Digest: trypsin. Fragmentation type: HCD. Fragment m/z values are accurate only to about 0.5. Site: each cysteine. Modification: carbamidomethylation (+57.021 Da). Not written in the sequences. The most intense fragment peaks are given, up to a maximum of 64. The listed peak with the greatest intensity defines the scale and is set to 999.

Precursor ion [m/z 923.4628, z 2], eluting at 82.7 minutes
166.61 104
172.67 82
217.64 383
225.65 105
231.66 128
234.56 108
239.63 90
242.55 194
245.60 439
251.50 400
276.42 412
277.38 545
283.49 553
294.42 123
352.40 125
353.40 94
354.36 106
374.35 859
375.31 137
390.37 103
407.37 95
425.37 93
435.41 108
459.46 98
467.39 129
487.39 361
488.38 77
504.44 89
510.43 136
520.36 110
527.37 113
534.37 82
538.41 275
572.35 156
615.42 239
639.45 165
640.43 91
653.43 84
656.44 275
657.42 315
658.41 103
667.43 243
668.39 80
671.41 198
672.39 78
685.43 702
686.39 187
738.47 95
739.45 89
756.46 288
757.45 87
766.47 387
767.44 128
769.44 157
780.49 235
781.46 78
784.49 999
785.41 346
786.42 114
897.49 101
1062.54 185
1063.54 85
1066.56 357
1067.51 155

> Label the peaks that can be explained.
y2 +QF	294.42
y3 +L	407.37
y6 +PFE	780.49
y9 +PGQ	1062.54
b2 +LH	251.50
b3 +T	352.40
b4 +D	467.39
b5 +A	538.41
b6 +F	685.43
b7 +V	784.49
b10 +PGQ	1066.56
y3-NH3	390.37
b5-H2O	520.36
b6-H2O	667.43
b7-H2O	766.47
a5	510.43
a6	657.42
a7	756.46
b6-H2O M+1	668.39
b6 M+1	686.39
b7-H2O M+1	767.44
y6 M+1	781.46
b7 M+1	785.41
y9 M+1	1063.54
b10 M+1	1067.51

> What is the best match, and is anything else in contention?
LHTDAFVPGQPFELQF [99%]

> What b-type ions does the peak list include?
b2, b3, b4, b5, b6, b7 and b10.

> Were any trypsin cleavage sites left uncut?
None.